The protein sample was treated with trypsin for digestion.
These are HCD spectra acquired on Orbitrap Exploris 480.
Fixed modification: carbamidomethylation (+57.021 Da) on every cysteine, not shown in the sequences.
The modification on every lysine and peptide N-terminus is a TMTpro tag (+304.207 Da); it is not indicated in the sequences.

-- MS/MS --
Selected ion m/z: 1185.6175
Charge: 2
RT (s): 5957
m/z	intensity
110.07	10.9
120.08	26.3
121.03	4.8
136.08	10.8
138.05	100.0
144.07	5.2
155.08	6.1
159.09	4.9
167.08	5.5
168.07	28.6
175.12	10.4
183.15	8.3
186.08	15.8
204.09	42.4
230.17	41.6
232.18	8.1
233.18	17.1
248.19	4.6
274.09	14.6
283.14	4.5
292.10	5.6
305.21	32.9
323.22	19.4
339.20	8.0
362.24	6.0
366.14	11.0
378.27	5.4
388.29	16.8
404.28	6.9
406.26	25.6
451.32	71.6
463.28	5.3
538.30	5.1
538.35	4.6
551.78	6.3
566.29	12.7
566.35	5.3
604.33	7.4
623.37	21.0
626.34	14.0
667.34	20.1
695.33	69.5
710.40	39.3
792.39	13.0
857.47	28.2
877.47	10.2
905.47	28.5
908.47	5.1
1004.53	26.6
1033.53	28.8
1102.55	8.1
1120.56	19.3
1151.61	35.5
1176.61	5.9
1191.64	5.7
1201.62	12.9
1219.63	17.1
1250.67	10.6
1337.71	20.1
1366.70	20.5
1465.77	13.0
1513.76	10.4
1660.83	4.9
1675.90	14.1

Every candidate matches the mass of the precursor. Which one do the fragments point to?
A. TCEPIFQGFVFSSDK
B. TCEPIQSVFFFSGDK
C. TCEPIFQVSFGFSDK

Which one? B, TCEPIQSVFFFSGDK. Per candidate, the matched b and y ions number 9 for A, 22 for B and 13 for C.

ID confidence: secure
Fragment ions:
imm(F): 120.08
intact tag: 305.21
internal PIQ: 339.20
a1: 378.27
b1: 406.26
y1: 451.32
a2: 538.30
b2: 566.29
y2: 566.35
y3: 623.37
a3: 667.34
b3: 695.33
y4: 710.40
b4: 792.39
y5: 857.47
a5: 877.47
b5: 905.47
y6: 1004.53
b6: 1033.53
b7-H2O: 1102.55
b7: 1120.56
y7: 1151.61
precursor-H2O²⁺: 1176.61
a8: 1191.64
b8-H2O: 1201.62
b8: 1219.63
y8: 1250.67
y9: 1337.71
b9: 1366.70
y10: 1465.77
b10: 1513.76
b11: 1660.83
y12: 1675.90